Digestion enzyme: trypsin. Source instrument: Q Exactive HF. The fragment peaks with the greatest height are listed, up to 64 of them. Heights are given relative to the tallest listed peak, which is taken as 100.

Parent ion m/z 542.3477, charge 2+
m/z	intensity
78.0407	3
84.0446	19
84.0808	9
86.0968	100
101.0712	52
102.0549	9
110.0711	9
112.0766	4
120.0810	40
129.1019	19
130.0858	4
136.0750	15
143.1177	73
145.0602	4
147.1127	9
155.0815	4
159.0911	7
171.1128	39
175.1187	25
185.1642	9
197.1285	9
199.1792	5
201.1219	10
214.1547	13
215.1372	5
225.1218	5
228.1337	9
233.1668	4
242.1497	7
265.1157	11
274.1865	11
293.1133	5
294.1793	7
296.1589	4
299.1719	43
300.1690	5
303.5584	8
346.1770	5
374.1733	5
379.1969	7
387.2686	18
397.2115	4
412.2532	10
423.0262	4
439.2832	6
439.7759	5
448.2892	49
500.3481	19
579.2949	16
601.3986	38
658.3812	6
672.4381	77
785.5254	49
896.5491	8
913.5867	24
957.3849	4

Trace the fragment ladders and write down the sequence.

Given a precursor m/z of 542.3477 and a charge of 2+, the neutral mass equals 1082.681 Da.

In the y series, reading runs from the C-terminus and begins at water plus a proton (19.018):
y1 175.1187: +156.1009 = R
y2 274.1865: +99.0678 = V
y3 387.2686: +113.0821 = L/I
y4 500.3481: +113.0795 = L/I
y5 601.3986: +101.0505 = T
y6 672.4381: +71.0395 = A
y7 785.5254: +113.0873 = L/I
y8 913.5867: +128.0613 = Q
MH+ - last y ion: 170.10 = a gap that may be A + V, or G + L/I (this step gives no order)

Stepping through the b ions from the N-terminus, beginning from a proton (1.007):
b2 171.1128: +170.1055 = a gap that may be A + V, or G + L/I (this step gives no order)
b3 299.1719: +128.0591 = Q
b4 412.2532: +113.0813 = L/I

So far the sequence reads <gap 170.1055>QLATLLVR, with masses in place of the unread parts. L stands for leucine or isoleucine, which have the same mass.

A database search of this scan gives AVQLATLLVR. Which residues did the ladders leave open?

170.1055 = AV (calculated 170.106)
Whole peptide: calculated 1082.681 Da, measured 1082.681.

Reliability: almost certain
Explained peaks: 84.0446 [imm Q-NH3], 86.0968 [imm L/I], 101.0712 [imm Q], 143.1177 [a2], 171.1128 [b2], 175.1187 [y1], 197.1285 [TL-H2O internal], 214.1547 [QL-CO internal], 215.1372 [TL internal], 228.1337 [VQ internal], 242.1497 [QL internal], 274.1865 [y2], 299.1719 [b3], 387.2686 [y3], 412.2532 [b4], 448.2892 [y8-H2O++], 500.3481 [y4], 601.3986 [y5], 672.4381 [y6], 785.5254 [y7], 896.5491 [y8-NH3], 913.5867 [y8]